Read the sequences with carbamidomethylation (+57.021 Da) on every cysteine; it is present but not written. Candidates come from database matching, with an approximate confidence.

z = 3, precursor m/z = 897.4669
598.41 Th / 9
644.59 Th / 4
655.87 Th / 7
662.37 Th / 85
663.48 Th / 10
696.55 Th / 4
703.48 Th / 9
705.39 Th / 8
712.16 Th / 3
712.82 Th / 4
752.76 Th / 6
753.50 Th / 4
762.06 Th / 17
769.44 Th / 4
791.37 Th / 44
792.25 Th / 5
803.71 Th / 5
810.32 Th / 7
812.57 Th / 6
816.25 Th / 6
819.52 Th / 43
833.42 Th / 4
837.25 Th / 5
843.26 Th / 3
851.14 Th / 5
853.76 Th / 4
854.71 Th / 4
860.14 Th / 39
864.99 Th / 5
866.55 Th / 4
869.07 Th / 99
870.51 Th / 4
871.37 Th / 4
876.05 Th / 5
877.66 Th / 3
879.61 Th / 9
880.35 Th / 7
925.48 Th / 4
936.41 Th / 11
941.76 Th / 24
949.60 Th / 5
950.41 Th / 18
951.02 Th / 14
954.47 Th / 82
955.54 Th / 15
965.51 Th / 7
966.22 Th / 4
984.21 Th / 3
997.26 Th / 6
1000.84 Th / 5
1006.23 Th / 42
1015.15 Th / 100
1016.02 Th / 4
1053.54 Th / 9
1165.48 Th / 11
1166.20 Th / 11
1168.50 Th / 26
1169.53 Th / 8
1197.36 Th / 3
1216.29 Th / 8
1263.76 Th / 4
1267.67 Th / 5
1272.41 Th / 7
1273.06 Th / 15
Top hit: LLAGTTGVHPYEALVDVYEPGM(+15.99)TLK
Assignment confidence: high
Monoisotopic mass: 2689.3673 Da; Bond coverage: 10 of 24; Protein match: carboxypeptidase Taq (Tb11.02.0100, Q386R0)
Ion assignments: 1015.15 [b19^2]; 869.07 [b17^2]; 662.37 [y6]; 954.47 [y8]; 791.37 [y7]; 819.52 [b16^2]; 1006.23 [b19-H2O^2]; 860.14 [y24^3 or b17-H2O^2]; 1168.50 [y10 or y21^2]; 941.76 [b18-H2O^2]; 950.41 [b18^2]; 762.06 [b15^2]; 1273.06 [b24^2]; 955.54 [y8 M+1]; 936.41 [y8-H2O]; 1165.48 [b22^2]; 663.48 [y6 M+1]; 1053.54 [y9]; 703.48 [b14-H2O^2]; 1216.29 [b23^2]; 655.87 [b13^2]; 1267.67 [y11]; 792.25 [y7 M+1]

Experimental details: Source species: Trypanosoma brucei. Conditions of this sample: material: cell lysate; treatment: affinity pull-down with TbUMSBP2 bait; extract: high-salt eluate, SDS-PAGE gel band, tryptic digest. Proteolysis: trypsin. Spectra were recorded on LTQ Orbitrap using CID fragmentation. Fragment masses are of low resolution, good to about 0.5 m/z.